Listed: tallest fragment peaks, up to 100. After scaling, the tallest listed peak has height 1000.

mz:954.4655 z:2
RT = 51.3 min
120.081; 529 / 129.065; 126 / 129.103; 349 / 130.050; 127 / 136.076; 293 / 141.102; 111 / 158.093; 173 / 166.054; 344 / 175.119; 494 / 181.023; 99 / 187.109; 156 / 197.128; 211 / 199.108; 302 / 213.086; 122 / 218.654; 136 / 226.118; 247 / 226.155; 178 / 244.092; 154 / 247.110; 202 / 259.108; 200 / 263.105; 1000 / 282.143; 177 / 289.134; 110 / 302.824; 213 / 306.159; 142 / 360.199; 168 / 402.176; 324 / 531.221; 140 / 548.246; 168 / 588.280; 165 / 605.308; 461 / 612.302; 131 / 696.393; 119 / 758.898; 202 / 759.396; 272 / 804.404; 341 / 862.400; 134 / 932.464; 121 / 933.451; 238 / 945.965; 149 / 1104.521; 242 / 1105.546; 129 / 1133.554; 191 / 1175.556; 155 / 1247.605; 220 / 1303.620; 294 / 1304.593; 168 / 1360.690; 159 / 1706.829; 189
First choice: [+42.0106]-SFDRLNSLEAQPTTMR, 99%
Error: -2.2 ppm; Matched intensity: 53%; Cleavages seen: 12 of 15; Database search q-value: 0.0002; Order taken from the database: F2-D3, P12-T14
Ion assignments: 120.081 (imm. F), 175.119 (y1), 605.308 (y5), 804.404 (y7), 199.108 (int PT), 1303.620 (b11), 759.396 (y13²⁺ isotope), 226.118 (int QP), 1104.521 (b9), 933.451 (y8), 1247.605 (y11), 758.898 (y13²⁺), 259.108 (b2-H2O), 1133.554 (y10), 158.093 (y1-NH3), 548.246 (b4), 588.280 (b10²⁺), 1360.690 (y12), 1175.556 (b10), 945.965 (p-NH3²⁺), 306.159 (y2), 531.221 (b4-NH3), 862.400 (b7), 130.050 (b1), 289.134 (y2-NH3)

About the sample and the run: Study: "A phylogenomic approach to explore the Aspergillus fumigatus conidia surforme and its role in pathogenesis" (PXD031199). Sample details: material: conidial surface peptides (trypsin shaving); medium: potato dextrose agar. Digested with trypsin. Acquisition was done on Q Exactive HF.